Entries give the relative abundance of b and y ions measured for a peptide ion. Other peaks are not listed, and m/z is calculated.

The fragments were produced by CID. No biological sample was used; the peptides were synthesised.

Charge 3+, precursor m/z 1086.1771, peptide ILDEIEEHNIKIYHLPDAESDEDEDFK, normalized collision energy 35
(471.2449) 3 "b4"
(538.2507) 5 "y4"
(584.3290) 2 "b5"
(653.2777) 2 "y5"
(713.3716) 2 "b6"
(724.3932) 2 "b12++"
(755.3150) 2 "y13++"
(782.3203) 8 "y6"
(805.9249) 2 "b13++"
(823.8445) 6 "y14++"
(842.4142) 2 "b7"
(874.4543) 11 "b14++"
(897.3472) 1 "y7"
(905.3761) 5 "y15++"
(930.9963) 100 "b15++"
(961.9182) 5 "y16++"
(979.4731) 6 "b8"
(984.3793) 7 "y8"
(1025.9657) 4 "y17++"
(1037.0363) 12 "b17++"
(1072.5548) 2 "b18++"
(1093.5160) 3 "b9"
(1113.4219) 3 "y9"
(1137.0760) 6 "b19++"
(1139.5292) 5 "y19++"
(1180.5920) 2 "b20++"
(1184.4590) 15 "y10"
(1206.6001) 13 "b10"
(1208.0586) 14 "y20++"
(1238.1056) 13 "b21++"
(1272.5798) 7 "y21++"
(1299.4860) 3 "y11"
(1302.6268) 4 "b22++"
(1334.6951) 3 "b11"
(1337.1012) 10 "y22++"
(1360.1403) 17 "b23++"
(1393.6432) 6 "y23++"
(1396.5387) 87 "y12"
(1424.6616) 5 "b24++"
(1447.7792) 3 "b12"
(1482.1750) 45 "b25++"
(1509.6227) 10 "y13"
(1515.6780) 8 "y25++"
(1555.7092) 7 "b26++"
(1572.2200) 1 "y26++"
(1610.8424) 5 "b13"
(1646.6816) 3 "y14"
(1747.9014) 2 "b14"
(1809.7450) 2 "y15"
(1860.9855) 3 "b15"

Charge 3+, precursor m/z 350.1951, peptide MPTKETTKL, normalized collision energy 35
(410.7424) 3 "y7++"
(458.2432) 2 "b4"
(459.2417) 100 "b8++"

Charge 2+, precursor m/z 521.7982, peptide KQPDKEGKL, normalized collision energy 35
(257.1608) 11 "b2"
(317.2183) 6 "y3"
(392.2034) 3 "b7++"
(446.2609) 2 "y4"
(456.2509) 25 "b8++"
(457.7507) 5 "y8++"
(469.2405) 6 "b4"
(574.3559) 9 "y5"
(597.3355) 2 "b5"
(726.3781) 2 "b6"
(783.3995) 1 "b7"
(786.4356) 100 "y7"
(914.4942) 3 "y8"

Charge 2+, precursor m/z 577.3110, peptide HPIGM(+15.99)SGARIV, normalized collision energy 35
(235.1190) 44 "b2"
(348.2030) 3 "b3"
(387.2714) 1 "y3"
(460.2551) 2 "y9++"
(462.2294) 3 "b9++"
(508.7815) 100 "y10++"
(515.3300) 2 "y5"
(518.7715) 16 "b10++"
(602.3621) 2 "y6"
(749.3975) 1 "y7"
(806.4189) 19 "y8"
(919.5030) 51 "y9"
(1016.5557) 10 "y10"

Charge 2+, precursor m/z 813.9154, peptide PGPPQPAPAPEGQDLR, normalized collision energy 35
(288.2030) 9 "y2"
(477.2456) 9 "b5"
(491.7513) 1 "y9++"
(588.3100) 6 "y5"
(645.3355) 6 "b7"
(688.3519) 2 "y13++"
(736.8782) 100 "y14++"
(765.3890) 6 "y15++"
(885.4424) 2 "y8"
(982.4952) 19 "y9"
(1039.5208) 3 "b11"
(1053.5323) 2 "y10"
(1150.5851) 34 "y11"
(1339.6277) 10 "b14"
(1375.6964) 6 "y13"
(1452.7118) 1 "b15"

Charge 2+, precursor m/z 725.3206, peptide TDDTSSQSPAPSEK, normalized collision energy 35
(217.0819) 3 "b2"
(276.1554) 4 "y2"
(332.1089) 10 "b3"
(363.1874) 4 "y3"
(433.1565) 12 "b4"
(460.2402) 100 "y4"
(465.7300) 2 "y9++"
(520.1885) 11 "b5"
(531.2773) 6 "y5"
(559.7698) 1 "y11++"
(607.2206) 5 "b6"
(617.2833) 9 "y12++"
(628.3301) 69 "y6"
(674.7968) 2 "y13++"
(715.3621) 72 "y7"
(735.2792) 7 "b7"
(822.3112) 29 "b8"
(843.4207) 16 "y8"
(919.3640) 3 "b9"
(930.4527) 35 "y9"
(990.4011) 58 "b10"
(1017.4847) 27 "y10"
(1087.4539) 2 "b11"
(1118.5323) 12 "y11"
(1174.4858) 4 "b12"
(1233.5593) 7 "y12"
(1303.5284) 9 "b13"

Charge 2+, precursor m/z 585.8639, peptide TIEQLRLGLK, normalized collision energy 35
(215.1390) 14 "b2"
(260.1969) 16 "y2"
(317.2183) 8 "y3"
(344.1816) 8 "b3"
(414.2767) 22 "y7++"
(430.3024) 57 "y4"
(456.2691) 11 "b8++"
(472.2402) 19 "b4"
(478.7980) 100 "y8++"
(535.3400) 24 "y9++"
(699.4875) 27 "y6"
(741.4254) 22 "b6"
(827.5461) 30 "y7"
(854.5094) 11 "b7"
(911.5309) 22 "b8"
(956.5887) 73 "y8"
(1024.6150) 38 "b9"

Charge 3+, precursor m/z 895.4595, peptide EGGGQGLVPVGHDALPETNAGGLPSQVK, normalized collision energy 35
(393.2294) 1 "y8++"
(428.7480) 2 "y9++"
(429.1729) 2 "b5"
(486.1943) 4 "b6"
(536.2933) 2 "y11++"
(558.3246) 25 "y5"
(599.2784) 4 "b7"
(600.8146) 2 "y12++"
(602.2913) 2 "b13++"
(637.8098) 4 "b14++"
(649.3409) 59 "y13++"
(671.4086) 6 "y6"
(694.3519) 15 "b15++"
(698.3468) 10 "b8"
(705.8830) 7 "y14++"
(728.4301) 9 "y7"
(741.4016) 4 "y15++"
(742.8782) 3 "b16++"
(785.4516) 32 "y8"
(795.3995) 4 "b9"
(798.9150) 3 "y16++"
(807.3995) 8 "b17++"
(856.4887) 13 "y9"
(857.9234) 14 "b18++"
(867.4445) 17 "y17++"
(914.9448) 4 "b19++"
(945.4894) 3 "y19++"
(950.4634) 9 "b20++"
(951.4894) 8 "b11"
(970.5316) 9 "y10"
(978.9741) 4 "b21++"
(994.0158) 100 "y20++"
(1007.4849) 5 "b22++"
(1043.5500) 27 "y21++"
(1064.0269) 18 "b23++"
(1071.5793) 12 "y11"
(1088.5483) 3 "b12"
(1100.0920) 8 "y22++"
(1112.5532) 4 "b24++"
(1128.6028) 17 "y23++"
(1156.0693) 3 "b25++"
(1192.6321) 3 "y24++"
(1200.6219) 4 "y12"
(1203.5753) 7 "b13"
(1220.0986) 9 "b26++"
(1221.1428) 4 "y25++"
(1249.6536) 2 "y26++"
(1269.6328) 8 "b27++"
(1274.6124) 2 "b14"
(1278.1643) 2 "y27++"
(1297.6747) 39 "y13"
(1387.6964) 31 "b15"
(1410.7587) 3 "y14"
(1481.7958) 2 "y15"
(1596.8228) 2 "y16"